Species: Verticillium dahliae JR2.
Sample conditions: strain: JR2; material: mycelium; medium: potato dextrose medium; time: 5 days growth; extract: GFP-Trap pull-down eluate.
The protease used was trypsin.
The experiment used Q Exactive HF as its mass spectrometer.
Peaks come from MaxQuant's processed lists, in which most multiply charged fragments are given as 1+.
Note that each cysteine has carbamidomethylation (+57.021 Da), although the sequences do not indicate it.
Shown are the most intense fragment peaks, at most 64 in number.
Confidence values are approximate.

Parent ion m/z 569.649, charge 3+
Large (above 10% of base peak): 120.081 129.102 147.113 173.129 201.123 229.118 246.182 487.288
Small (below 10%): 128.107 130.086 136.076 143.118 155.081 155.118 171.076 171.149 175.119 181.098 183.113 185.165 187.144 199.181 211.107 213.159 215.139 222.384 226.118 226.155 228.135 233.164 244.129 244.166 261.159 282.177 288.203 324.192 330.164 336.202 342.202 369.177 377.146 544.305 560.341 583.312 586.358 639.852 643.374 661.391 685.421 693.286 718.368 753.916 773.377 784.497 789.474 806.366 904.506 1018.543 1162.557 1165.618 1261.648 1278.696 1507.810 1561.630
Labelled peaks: {"F immonium": 120.081, "y1-H2O": 129.102, "y1-NH3": 130.086, "y1": 147.113, "y3++": 173.129, "b2-H2O": 183.113, "int VL-CO": 185.165, "b2": 201.123, "int VE-H2O": 211.107, "int VL": 213.159, "int GAV": 228.135, "int VE": 229.118, "int LF-CO": 233.164, "int DK": 244.129, "y2": 246.182, "int LF": 261.159, "int EVL-H2O": 324.192, "b3": 330.164, "int EVL": 342.202, "int FND": 377.146, "y6": 560.341, "y11++": 583.312, "y12++": 639.852, "y7-H2O": 643.374, "y7": 661.391, "y14++": 753.916, "y8": 789.474, "y9": 904.506, "y10": 1018.543, "y11": 1165.618, "y12": 1278.696}
Best hit: TVEVLFNDKTSGAVVK 99%
Mods: none | Monoisotopic mass: 1705.9251 Da | Matched intensity: 77% | Bond coverage: 12 of 15 | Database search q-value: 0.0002 | Precursor neutral mass: 1705.925 Da | Stretches of unproven order: T1-V2, S11-A13